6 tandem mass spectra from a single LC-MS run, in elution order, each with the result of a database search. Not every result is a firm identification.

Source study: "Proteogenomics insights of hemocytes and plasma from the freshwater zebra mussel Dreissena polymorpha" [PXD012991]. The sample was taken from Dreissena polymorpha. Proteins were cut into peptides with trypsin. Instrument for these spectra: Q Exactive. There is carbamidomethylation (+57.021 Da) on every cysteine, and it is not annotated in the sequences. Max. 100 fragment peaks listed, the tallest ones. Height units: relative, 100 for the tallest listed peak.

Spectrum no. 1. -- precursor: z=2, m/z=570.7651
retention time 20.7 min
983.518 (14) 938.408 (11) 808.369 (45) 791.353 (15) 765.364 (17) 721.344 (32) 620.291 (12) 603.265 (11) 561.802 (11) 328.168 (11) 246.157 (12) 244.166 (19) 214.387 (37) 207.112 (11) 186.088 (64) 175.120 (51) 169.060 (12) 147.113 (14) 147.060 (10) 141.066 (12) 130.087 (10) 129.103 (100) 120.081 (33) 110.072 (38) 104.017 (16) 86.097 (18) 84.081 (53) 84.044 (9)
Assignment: ANFSTCNK[Carbamyl]R, 0.90
Error: +1.3 ppm
Protein match: RRM domain-containing protein (DPMN_181080, A0A9D4DDS2)
Residues: 266-274
Species: Dreissena polymorpha
Order not fixed by the main ion series: A1-N2, C6-K8
Ion assignments:
| m/z | ion |
|---|---|
| 120.081 | immonium F |
| 169.060 | b2-NH3 |
| 175.120 | y1 |
| 186.088 | b2 |
| 603.265 | y4-NH3 |
| 620.291 | y4 |
| 721.344 | y5 |
| 791.353 | y6-NH3 |
| 808.369 | y6 |
| 938.408 | y7-NH3 |

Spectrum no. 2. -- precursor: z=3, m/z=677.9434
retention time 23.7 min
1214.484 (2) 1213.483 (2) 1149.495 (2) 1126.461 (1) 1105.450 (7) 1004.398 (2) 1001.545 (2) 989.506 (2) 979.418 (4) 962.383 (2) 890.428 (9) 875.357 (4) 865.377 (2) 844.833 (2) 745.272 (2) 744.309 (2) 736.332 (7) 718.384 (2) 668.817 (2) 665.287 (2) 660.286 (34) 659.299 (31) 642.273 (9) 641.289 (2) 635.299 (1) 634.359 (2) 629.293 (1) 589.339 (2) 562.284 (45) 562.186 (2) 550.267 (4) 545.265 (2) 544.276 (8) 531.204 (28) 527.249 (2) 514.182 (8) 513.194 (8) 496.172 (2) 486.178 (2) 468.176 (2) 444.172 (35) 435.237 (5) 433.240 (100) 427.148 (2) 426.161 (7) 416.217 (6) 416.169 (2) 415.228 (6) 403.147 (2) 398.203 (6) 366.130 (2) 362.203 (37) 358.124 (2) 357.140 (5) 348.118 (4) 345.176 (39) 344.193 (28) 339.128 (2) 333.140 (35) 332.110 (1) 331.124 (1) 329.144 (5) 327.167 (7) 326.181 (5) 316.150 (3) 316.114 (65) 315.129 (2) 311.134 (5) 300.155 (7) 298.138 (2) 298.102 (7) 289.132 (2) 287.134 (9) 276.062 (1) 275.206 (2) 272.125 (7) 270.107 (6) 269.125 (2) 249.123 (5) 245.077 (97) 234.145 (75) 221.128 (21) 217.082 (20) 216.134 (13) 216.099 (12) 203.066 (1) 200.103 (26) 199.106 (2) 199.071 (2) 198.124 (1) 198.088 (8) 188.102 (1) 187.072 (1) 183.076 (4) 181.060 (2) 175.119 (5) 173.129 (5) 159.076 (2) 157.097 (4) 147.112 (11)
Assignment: VGDASLDCSM[Oxidation]NEADDCKK selected as M+1, 0.90
Protein match: Uncharacterized protein (DPMN_091589, A0A9D4R041)
Residues: 198-215
Species: Dreissena polymorpha
Order not fixed by the main ion series: V1-G2, S5-C8
Ion assignments:
| m/z | ion |
|---|---|
| 147.112 | y1 |
| 157.097 | b2 |
| 272.125 | b3 |
| 275.206 | y2 |
| 435.237 | y3 |
| 550.267 | y4 |
| 665.287 | y5 |
| 736.332 | y6 |
| 844.833 | y14^2 |
| 865.377 | y7 |
| 962.383 | y8-NH3 |
| 979.418 | y8 |
| 1126.461 | y9 |
| 1213.483 | y10 |
| 1214.484 | y10 M+1 |

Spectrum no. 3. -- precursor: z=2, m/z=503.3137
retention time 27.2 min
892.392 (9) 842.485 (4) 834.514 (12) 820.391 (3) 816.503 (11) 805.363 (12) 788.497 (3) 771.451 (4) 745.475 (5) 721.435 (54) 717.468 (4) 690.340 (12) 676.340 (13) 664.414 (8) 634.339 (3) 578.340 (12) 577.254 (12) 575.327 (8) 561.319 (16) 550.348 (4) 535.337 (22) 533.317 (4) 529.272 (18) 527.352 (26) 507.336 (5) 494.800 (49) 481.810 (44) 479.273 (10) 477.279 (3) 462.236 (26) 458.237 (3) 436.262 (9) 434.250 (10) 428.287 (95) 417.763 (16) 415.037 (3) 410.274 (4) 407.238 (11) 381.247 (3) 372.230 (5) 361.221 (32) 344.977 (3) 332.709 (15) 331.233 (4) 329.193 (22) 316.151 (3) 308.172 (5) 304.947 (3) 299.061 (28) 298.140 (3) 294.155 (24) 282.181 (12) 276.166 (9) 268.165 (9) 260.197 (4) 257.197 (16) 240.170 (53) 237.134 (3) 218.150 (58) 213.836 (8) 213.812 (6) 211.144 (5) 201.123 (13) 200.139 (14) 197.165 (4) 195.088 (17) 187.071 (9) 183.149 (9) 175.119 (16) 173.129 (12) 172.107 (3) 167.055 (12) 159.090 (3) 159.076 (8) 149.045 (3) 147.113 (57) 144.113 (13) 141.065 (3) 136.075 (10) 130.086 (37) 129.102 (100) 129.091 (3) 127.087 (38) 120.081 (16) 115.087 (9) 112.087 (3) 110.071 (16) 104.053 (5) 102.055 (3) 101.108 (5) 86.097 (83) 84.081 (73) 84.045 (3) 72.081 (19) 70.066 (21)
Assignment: K[Carbamyl]LGHVPIAK, 0.70 or [Carbamyl]-KLGHVPIAK, 0.20
Protein match: phosphoenolpyruvate carboxykinase (GTP) (DPMN_174514, A0A9D4E6I1)
Residues: 27-35
Species: Dreissena polymorpha
Ion assignments (best match):
| m/z | ion |
|---|---|
| 70.066 | immonium P |
| 72.081 | immonium V |
| 84.081 | immonium K-NH3 |
| 86.097 | immonium L/I |
| 101.108 | immonium K |
| 110.071 | immonium H |
| 129.102 | y1-H2O |
| 130.086 | y1-NH3 |
| 144.113 | a1 |
| 147.113 | y1 |
| 183.149 | int. PI-CO |
| 195.088 | int. GH |
| 200.139 | y2-H2O |
| 201.123 | y2-NH3 |
| 211.144 | int. PI |
| 218.150 | y2 |
| 237.134 | int. HV |
| 257.197 | a2 |
| 268.165 | b2-NH3 |
| 282.181 | int. PIA |
| 294.155 | int. GHV |
| 308.172 | int. LGH |
| 329.193 | b6-H2O^2 |
| 331.233 | y3 |
| 332.709 | y6^2 |
| 361.221 | y7^2 |
| 381.247 | int. VPIA |
| 407.238 | int. LGHV |
| 410.274 | y4-H2O |
| 417.763 | y8^2 |
| 428.287 | y4 |
| 479.273 | b4 |
| 494.800 | precursor-NH3^2 |
| 527.352 | y5 |
| 550.348 | a5 |
| 561.319 | b5-NH3 |
| 578.340 | b5 |
| 664.414 | y6 |
| 721.435 | y7 |
| 771.451 | b7-NH3 |
| 834.514 | y8 |
| 842.485 | b8-NH3 |

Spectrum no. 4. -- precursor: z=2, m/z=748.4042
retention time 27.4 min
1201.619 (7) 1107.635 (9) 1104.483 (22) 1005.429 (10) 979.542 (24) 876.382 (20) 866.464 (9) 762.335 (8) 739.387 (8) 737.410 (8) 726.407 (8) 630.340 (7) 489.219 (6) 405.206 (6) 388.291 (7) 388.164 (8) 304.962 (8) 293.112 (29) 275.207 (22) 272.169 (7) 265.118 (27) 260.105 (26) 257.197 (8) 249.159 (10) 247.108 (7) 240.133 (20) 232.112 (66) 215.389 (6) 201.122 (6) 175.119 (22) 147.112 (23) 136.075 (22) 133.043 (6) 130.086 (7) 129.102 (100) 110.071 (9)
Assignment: CVQKLEGYEIKK selected as M+1, 0.99
Protein match: RRM domain-containing protein (DPMN_042834, A0A9D4HZ43)
Residues: 216-227
Species: Dreissena polymorpha
Order not fixed by the main ion series: C1-V2, G7-E9
Ion assignments:
| m/z | ion |
|---|---|
| 129.102 | y1-H2O |
| 130.086 | y1-NH3 |
| 133.043 | a1 |
| 136.075 | immonium Y |
| 147.112 | y1 |
| 232.112 | a2 |
| 257.197 | y2-H2O |
| 260.105 | b2 |
| 265.118 | int. YE-CO |
| 275.207 | y2 |
| 293.112 | int. YE |
| 388.164 | b3 |
| 388.291 | y3 |
| 737.410 | y6 |
| 739.387 | precursor-NH3^2 |
| 866.464 | y7 |
| 979.542 | y8 |
| 1107.635 | y9 |

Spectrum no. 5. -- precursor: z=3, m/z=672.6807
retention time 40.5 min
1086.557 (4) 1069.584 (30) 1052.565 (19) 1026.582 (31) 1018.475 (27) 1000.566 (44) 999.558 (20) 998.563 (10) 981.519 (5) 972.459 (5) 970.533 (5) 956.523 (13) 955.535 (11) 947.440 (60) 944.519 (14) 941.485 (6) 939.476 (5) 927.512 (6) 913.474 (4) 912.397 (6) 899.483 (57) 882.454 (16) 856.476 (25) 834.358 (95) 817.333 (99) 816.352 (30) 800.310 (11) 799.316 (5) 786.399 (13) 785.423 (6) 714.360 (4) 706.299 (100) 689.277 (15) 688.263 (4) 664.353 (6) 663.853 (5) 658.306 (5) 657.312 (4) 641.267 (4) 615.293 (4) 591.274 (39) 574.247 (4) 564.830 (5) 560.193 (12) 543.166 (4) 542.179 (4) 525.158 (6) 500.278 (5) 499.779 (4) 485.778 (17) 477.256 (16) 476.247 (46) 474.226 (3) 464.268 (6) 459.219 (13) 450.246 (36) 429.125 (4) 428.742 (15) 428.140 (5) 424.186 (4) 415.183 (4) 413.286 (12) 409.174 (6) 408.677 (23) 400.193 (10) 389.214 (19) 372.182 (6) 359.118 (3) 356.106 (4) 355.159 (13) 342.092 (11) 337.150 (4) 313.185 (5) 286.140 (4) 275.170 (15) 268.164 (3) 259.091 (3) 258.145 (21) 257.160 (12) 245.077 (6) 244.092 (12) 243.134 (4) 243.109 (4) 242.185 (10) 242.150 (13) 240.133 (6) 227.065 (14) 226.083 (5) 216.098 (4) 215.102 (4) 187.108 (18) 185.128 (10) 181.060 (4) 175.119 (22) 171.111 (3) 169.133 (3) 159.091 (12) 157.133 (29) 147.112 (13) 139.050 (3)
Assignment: IKK[Carbamyl]LEEDVAIQDDSNQK, 0.75 or IK[Carbamyl]KLEEDVAIQDDSNQK, 0.10
Protein match: Myosin motor domain-containing protein (DPMN_026642, A0A9D4RDQ0)
Residues: 873-889
Species: Dreissena polymorpha
Ion assignments (best match):
| m/z | ion |
|---|---|
| 147.112 | y1 |
| 157.133 | int. AI-CO |
| 171.111 | int. VA |
| 185.128 | int. AI |
| 187.108 | int. DV-CO |
| 215.102 | int. DV |
| 216.098 | int. QD-CO |
| 227.065 | int. ED-H2O |
| 242.150 | int. IQ |
| 242.185 | b2 |
| 243.109 | int. NQ |
| 243.134 | int. LE |
| 244.092 | int. QD |
| 245.077 | int. ED |
| 257.160 | y2-H2O |
| 258.145 | y2-NH3 |
| 259.091 | int. EE |
| 275.170 | y2 |
| 286.140 | int. DVA |
| 313.185 | int. AIQ |
| 359.118 | int. QDD |
| 372.182 | y3-NH3 |
| 389.214 | y3 |
| 408.677 | y7-H2O^2 |
| 409.174 | y7-NH3^2 |
| 413.286 | b3 |
| 415.183 | int. EDVA |
| 450.246 | b7^2 |
| 459.219 | y4-NH3 |
| 474.226 | y8^2 |
| 476.247 | y4 |
| 499.779 | b8^2 |
| 574.247 | y5-NH3 |
| 591.274 | y5 |
| 689.277 | y6-NH3 |
| 706.299 | y6 |
| 816.352 | y7-H2O |
| 817.333 | y7-NH3 |
| 834.358 | y7 |
| 882.454 | b7-NH3 |
| 899.483 | b7 |
| 947.440 | y8 |
| 981.519 | b8-NH3 |
| 998.563 | b8 |
| 1018.475 | y9 |
| 1052.565 | b9-NH3 |
| 1069.584 | b9 |

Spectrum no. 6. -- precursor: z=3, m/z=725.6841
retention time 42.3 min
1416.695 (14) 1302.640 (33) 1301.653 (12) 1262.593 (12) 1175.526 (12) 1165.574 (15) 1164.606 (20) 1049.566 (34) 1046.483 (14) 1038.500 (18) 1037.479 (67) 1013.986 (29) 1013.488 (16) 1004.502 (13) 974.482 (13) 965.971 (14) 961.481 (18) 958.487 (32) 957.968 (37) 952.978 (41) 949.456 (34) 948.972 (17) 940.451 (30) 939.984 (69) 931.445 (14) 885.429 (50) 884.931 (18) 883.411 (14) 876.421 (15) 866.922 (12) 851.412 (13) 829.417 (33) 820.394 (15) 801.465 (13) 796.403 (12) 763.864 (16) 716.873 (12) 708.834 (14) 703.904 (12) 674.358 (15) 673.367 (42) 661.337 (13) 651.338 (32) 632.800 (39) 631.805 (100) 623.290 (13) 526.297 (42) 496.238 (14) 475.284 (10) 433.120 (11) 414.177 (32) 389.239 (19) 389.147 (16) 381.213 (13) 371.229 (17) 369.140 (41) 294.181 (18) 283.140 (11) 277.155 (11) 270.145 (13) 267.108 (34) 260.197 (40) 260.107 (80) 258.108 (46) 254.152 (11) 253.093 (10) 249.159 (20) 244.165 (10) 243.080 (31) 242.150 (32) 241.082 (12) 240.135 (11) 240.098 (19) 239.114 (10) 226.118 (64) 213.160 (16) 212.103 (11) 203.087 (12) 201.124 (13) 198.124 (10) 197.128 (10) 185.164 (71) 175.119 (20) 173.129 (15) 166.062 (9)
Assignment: MQEQLQDHDFTKFHELK selected as M+1, 0.99
Protein match: Achaete scute target 1 (DPMN_089034, A0A9D4KXE8)
Residues: 357-373
Species: Dreissena polymorpha
Order not fixed by the main ion series: M1-Q2, L5-Q6, F10-T11, L16-K17
Ion assignments:
| m/z | ion |
|---|---|
| 243.080 | b2-NH3 |
| 260.107 | b2 |
| 260.197 | y2 |
| 371.229 | y3-H2O |
| 389.147 | b3 |
| 389.239 | y3 |
| 414.177 | int. FHE |
| 526.297 | y4 |
| 651.338 | y10^2 |
| 673.367 | y5 |
| 763.864 | y12-H2O^2 |
| 801.465 | y6 |
| 829.417 | y13^2 |
| 884.931 | y14-NH3^2 |
| 885.429 | y14-NH3^2 M+1 |
| 948.972 | y15-H2O^2 |
| 949.456 | y15-NH3^2 |
| 957.968 | y15^2 |
| 1013.488 | y16-NH3^2 |
| 1013.986 | y16-NH3^2 M+1 |
| 1049.566 | y8 |
| 1164.606 | y9 |
| 1301.653 | y10 |
| 1416.695 | y11 |